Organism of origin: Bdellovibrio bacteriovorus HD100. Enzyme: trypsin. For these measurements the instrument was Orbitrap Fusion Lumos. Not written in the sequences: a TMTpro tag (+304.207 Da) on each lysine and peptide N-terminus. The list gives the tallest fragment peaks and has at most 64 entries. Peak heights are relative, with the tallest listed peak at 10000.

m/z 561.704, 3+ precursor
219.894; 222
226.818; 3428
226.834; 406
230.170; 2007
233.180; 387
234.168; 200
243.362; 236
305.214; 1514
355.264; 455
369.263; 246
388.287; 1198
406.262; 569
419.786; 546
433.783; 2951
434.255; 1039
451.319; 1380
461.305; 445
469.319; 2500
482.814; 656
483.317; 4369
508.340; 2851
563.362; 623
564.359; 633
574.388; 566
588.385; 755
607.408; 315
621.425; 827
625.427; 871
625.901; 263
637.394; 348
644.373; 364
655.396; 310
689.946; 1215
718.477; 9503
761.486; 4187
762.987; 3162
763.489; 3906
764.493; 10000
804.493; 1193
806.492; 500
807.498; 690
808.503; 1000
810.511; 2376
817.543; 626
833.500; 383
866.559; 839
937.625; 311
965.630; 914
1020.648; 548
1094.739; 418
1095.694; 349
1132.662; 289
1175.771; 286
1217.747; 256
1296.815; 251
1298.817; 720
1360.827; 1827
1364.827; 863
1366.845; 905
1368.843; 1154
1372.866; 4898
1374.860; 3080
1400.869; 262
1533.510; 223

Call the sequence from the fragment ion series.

Precursor neutral mass is 1682.090 Da (m/z 561.704, charge state 3+).

y series (read from the C-terminus; start 19.018, water plus a proton):
y1 451.319: +432.301 = K(+304.21)
y2 508.340: +57.021 = G
y3 621.425: +113.085 = L/I
y4 718.477: +97.052 = P
y5 817.543: +99.066 = V
MH+ minus the last y ion: 865.55 = a gap (could be E + K(+304.21), after taking off the terminal +304.21, in either order)

Take a proton (1.007) as the start and read the b series from the N-terminus:
b1 434.255: +433.248 = E with the terminal +304.21
b2 866.559: +432.304 = K(+304.21)
b3 965.630: +99.071 = V
b5 1175.771: +210.141 = a gap (could be L/I + P, in either order)
Whole peptide (MH+, less water) minus the last b ion: 489.32 = a gap (could be G + K(+304.21), in either order)

Peptide matched to the spectrum: EKVPLGK, computed mass 1682.091 Da. These steps cannot tell L from I.

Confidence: very strong
Peak annotations:
305.214 intact tag
406.262 a1
433.783 b2^2
434.255 b1
451.319 y1
483.317 b3^2
508.340 y2
588.385 b5^2
621.425 y3
625.427 y6^2
718.477 y4
817.543 y5
866.559 b2
937.625 a3
965.630 b3
1175.771 b5